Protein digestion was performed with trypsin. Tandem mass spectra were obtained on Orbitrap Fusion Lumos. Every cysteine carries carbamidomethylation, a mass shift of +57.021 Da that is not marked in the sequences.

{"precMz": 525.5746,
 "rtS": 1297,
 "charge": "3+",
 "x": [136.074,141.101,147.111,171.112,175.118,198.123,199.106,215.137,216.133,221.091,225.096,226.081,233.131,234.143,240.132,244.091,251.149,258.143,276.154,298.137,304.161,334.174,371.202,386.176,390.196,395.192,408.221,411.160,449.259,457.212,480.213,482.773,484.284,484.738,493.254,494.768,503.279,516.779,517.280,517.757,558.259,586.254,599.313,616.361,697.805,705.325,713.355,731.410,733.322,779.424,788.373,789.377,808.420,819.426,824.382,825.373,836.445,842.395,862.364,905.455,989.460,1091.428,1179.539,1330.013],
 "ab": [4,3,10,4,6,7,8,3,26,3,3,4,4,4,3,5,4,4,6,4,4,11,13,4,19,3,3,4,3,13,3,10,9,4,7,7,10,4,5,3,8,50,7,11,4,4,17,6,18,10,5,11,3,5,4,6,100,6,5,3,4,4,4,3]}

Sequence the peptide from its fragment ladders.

Neutral precursor mass: 1573.702 Da, from m/z 525.5746 at charge 3+.

y ladder from the C-terminus, baseline water + proton = 19.018:
y1 147.111: +128.093 = K
y2 234.143: +87.032 = S
y3 371.202: +137.059 = H
y4 484.284: +113.082 = L/I
y5 599.313: +115.029 = D
y6 713.355: +114.042 = N
y7 842.395: +129.040 = E
y8 989.460: +147.065 = F
Going from the last y ion to the whole peptide (MH+): 585.25 = residues not identified by this step

From a start of one proton (1.007), the b ions read from the N-terminal end:
b ion 386.176: +385.169 = residues not identified by this step
b ion 457.212: +71.036 = A
b ion 586.254: +129.042 = E
b ion 733.322: +147.068 = F
b ion 862.364: +129.042 = E
b ion 1091.428: +229.064 = tentatively D + N, order unknown

These steps get as far as (385.169 Da)AEFENDLHSK, leaving the gaps open. Any L could be I.

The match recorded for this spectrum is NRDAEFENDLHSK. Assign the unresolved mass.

385.169 Da is NRD, whose residues add up to 385.171.
Whole peptide: calculated 1573.712 Da, measured 1573.702.

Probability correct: 99%
Fragment assignments: 147.111: y1; 216.133: y2-H2O; 234.143: y2; 371.202: y3; 386.176: b3; 457.212: b4; 480.213: internal NDLH; 484.284: y4; 558.259: a5; 586.254: b5; 599.313: y5; 705.325: a6; 713.355: y6; 733.322: b6; 824.382: y7-H2O; 825.373: y7-NH3; 842.395: y7; 862.364: b7; 989.460: y8; 1091.428: b9
Probable co-eluting peptide: SKGYLINEK, charge 2, m/z 526.29; its peaks: 276.154: y2; 390.196: y3; 503.279: y4; 616.361: y5; 779.424: y6; 836.445: y7